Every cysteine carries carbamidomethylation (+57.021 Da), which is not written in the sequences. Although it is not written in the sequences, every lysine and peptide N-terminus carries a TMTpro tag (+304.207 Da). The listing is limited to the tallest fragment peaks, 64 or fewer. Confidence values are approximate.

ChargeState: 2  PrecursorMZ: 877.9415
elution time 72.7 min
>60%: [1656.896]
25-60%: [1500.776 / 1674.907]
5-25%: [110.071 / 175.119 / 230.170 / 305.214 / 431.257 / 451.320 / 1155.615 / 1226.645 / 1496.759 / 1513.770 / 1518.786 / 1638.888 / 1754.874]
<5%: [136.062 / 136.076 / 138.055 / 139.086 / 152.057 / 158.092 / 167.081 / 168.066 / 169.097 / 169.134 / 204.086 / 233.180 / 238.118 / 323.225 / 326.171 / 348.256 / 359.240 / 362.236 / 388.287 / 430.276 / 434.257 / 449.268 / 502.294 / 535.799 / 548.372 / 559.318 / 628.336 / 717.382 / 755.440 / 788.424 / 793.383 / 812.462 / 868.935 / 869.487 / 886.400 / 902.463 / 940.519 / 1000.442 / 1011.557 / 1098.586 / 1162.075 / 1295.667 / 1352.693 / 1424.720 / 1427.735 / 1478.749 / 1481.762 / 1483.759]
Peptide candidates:
1. GS[+79.9663]AGSAAGGPVEAAIR - secure
Error: -0.0 ppm
From protein: BolA-like protein 1 (Bola1, A0A8I6AAH7)
Location: 22-37
Species: Rattus norvegicus
Marked peaks:
158.092  y1-NH3
175.119  y1
305.214  intact tag
359.240  y3
362.236  b1
430.276  y4
431.257  b2-H3PO4
502.294  b3-H3PO4
559.318  y5
717.382  b6-H3PO4
755.440  y7
788.424  b7-H3PO4
812.462  y8
868.935  parent-H2O^2+
869.487  y9
886.400  b7
902.463  b9-H3PO4
940.519  y10
1000.442  b9
1011.557  y11
1098.586  y12
1155.615  y13
1226.645  y14
1295.667  y15-H3PO4
1754.874  parent

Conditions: Organism: Rattus norvegicus. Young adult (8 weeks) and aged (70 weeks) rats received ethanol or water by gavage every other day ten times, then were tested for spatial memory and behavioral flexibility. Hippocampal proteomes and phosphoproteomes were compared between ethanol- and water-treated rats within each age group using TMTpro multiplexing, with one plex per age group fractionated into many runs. Recorded for this sample: material: hippocampus; time: aged (70 weeks old at start); extract: phosphopeptide enrichment; tmt mix: ethanol gavage and water gavage rats; fraction: 4. Proteins were subjected to digestion with trypsin. The spectra were recorded on Q Exactive HF.